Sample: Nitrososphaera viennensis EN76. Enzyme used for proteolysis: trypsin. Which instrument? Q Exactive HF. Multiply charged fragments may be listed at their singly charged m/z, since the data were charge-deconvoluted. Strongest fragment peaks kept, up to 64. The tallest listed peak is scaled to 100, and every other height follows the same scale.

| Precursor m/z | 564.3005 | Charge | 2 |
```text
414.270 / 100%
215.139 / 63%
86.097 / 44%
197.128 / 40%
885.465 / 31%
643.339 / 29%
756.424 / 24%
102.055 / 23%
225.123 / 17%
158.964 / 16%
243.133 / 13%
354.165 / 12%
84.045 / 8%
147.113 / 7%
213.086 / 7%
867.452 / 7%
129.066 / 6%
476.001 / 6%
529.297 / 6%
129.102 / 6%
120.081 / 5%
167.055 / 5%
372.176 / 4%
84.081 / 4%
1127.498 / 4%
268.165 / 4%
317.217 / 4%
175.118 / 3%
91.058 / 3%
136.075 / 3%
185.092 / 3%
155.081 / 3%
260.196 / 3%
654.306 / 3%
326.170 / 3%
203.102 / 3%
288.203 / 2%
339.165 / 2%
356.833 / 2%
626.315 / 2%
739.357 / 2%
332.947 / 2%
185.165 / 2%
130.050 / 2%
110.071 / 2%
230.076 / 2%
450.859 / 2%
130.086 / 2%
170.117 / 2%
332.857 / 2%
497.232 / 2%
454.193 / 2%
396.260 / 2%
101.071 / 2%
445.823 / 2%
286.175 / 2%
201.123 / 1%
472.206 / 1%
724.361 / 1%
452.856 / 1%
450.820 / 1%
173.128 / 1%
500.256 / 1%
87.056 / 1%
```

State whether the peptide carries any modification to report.
None.

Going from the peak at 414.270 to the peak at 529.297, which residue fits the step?
The interval measures 115.027 and matches aspartate (D), residue mass 115.027.

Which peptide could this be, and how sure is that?
EIEINDPGLK
Estimated probability: 0.99

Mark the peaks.
84.045 is E-H2O immonium; 84.081 is K-NH3 immonium; 86.097 is L/I immonium; 87.056 is N immonium; 102.055 is a1; 129.102 is y1-H2O; 130.086 is y1-NH3; 147.113 is y1; 155.081 is PG internal; 185.092 is DP-CO internal; 213.086 is DP internal; 215.139 is a2; 225.123 is b2-H2O; 230.076 is ND internal; 243.133 is b2; 260.196 is y2; 268.165 is PGL internal; 317.217 is y3; 354.165 is b3-H2O; 372.176 is b3; 396.260 is y4-H2O; 414.270 is y4; 472.206 is EIND internal; 529.297 is y5; 626.315 is y6-NH3; 643.339 is y6; 756.424 is y7; 867.452 is y8-H2O; 885.465 is y8

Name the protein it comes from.
Small ribosomal subunit protein uS7 (rps7, A0A060HG35), residues 19 to 28.

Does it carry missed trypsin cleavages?
There are none.

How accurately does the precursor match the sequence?
We calculate m/z 564.3008, so the error is -0.5 ppm.